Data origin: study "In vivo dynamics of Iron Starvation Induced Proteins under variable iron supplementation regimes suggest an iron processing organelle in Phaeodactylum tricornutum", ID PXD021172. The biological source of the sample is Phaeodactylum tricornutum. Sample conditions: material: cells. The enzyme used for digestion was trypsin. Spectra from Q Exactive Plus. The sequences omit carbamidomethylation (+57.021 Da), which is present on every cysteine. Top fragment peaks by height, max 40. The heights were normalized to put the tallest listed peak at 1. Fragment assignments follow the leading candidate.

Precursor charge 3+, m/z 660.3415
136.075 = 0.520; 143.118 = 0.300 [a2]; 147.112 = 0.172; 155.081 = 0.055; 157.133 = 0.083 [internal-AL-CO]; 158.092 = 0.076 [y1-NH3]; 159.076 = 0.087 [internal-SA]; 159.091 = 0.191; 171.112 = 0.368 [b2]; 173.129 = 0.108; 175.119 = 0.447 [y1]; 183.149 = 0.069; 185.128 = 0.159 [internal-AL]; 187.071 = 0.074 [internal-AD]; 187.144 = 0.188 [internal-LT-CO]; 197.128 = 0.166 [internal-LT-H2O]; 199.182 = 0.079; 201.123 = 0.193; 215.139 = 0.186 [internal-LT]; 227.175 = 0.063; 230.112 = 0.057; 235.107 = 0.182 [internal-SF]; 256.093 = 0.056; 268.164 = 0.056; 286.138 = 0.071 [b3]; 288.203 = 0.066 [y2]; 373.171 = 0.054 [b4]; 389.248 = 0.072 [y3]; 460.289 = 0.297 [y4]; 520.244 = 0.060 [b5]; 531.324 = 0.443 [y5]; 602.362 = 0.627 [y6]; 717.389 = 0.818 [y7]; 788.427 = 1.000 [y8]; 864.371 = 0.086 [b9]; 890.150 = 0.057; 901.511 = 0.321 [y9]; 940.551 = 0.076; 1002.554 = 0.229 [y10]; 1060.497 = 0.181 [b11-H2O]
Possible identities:
  VADSFADSALTIADAAATLR - confident, 99%
Calculated monoisotopic mass: 1978.0007 Da | Error: +1.0 ppm | Explained intensity: 79% | Cleavages seen: 15 of 19 | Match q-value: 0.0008 | Organism: Phaeodactylum tricornutum | Residues whose order the peaks leave open: V1-A2, A6-A9